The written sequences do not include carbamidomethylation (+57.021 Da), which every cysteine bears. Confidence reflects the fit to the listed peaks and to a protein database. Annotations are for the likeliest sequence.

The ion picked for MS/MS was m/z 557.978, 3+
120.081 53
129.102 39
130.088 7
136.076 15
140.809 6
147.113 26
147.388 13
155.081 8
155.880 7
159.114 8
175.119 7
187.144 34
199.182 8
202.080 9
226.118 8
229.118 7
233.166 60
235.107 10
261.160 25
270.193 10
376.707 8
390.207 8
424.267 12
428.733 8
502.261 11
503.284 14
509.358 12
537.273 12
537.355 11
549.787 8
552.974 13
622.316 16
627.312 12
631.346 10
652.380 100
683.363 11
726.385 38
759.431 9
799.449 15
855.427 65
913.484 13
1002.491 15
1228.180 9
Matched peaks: 120.08 (Imm-F), 129.10 (y1-H2O), 130.09 (y1-NH3), 147.11 (y1), 175.12 (b3-H2O++), 270.19 (b2), 424.27 (b4), 428.73 (y7-NH3++), 502.26 (y8-NH3++), 503.28 (y4), 509.36 (a5), 537.36 (b5), 631.35 (y5), 652.38 (b6), 759.43 (y6), 799.45 (b7), 913.48 (b8)
Peptide call: RLPGIDFNKQDQLK (99%)
Chemical formula: C74H122N22O22
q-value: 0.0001
Species: Trichoplusia ni
Observed mass: 1670.912 Da
Order taken from the database: R1-L2, P3-G4, D11-L13

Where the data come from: Organisms in this study: Spodoptera frugiperda and Trichoplusia ni. The digestion used trypsin. Note that fragments of known charge are reported as if singly charged.